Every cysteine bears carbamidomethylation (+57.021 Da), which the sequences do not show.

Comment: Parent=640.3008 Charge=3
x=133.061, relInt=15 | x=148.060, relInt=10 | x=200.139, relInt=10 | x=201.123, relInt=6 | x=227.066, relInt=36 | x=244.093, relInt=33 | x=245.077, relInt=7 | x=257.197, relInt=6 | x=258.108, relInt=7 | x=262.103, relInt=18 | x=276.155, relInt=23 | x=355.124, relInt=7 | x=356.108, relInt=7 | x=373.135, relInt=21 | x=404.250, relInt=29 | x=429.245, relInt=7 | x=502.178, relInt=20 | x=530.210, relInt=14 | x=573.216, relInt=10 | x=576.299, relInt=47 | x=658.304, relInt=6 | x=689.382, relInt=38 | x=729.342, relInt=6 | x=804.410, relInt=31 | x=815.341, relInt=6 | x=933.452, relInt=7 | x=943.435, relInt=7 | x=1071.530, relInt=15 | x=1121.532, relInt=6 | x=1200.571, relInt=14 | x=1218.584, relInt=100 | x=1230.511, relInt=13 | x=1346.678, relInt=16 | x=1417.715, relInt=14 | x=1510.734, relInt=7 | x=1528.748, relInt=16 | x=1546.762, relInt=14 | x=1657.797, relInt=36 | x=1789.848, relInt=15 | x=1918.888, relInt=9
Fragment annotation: 148.06 is y1 | 276.16 is y2 | 404.25 is y3 | 576.30 is y5 | 689.38 is y6 | 804.41 is y7 | 933.45 is y8 | 1121.53 is y10 | 1218.58 is y11 | 1346.68 is y12 | 1417.72 is y13 | 1546.76 is y14 | 1789.85 is y16 | 245.08 is b2 | 373.14 is b3 | 502.18 is b4 | 573.22 is b5 | 1230.51 is b11 | 1200.57 is y11-H2O | 1528.75 is y14-H2O | 1657.80 is y15-NH3 | 227.07 is b2-H2O | 355.12 is b3-H2O | 356.11 is b3-NH3 | 1918.89 is parent | 200.14 is internal-AK | 244.09 is internal-DQ | 257.20 is internal-KK | 258.11 is internal-QE | 429.25 is internal-GDKK | 530.21 is internal-PSTED
ID: [+42.0106]-SDQEAKPSTEDLGDKKE
Probability: 0.99
Mods: acetylation on the N-terminus | Elemental formula: C78H127N21O35 | Matched intensity: 88% | Backbone bonds with an ion: 14 of 16 | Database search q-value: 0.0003 | From protein: Small ubiquitin-related modifier 1 (SUMO1, P63165) | Residues: 2-18 | Protein's organism: Homo sapiens

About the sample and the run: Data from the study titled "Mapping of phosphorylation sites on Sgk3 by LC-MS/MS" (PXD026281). This sample is of Homo sapiens origin. Sample conditions: strain: HEK 293T cells (expression host); material: purified recombinant Sgk3 protein; extract: GluC digest. Digestion of the proteins employed Glu-C. MS used: Q Exactive. Fragments with a clear isotope pattern were recalculated as singly charged ions.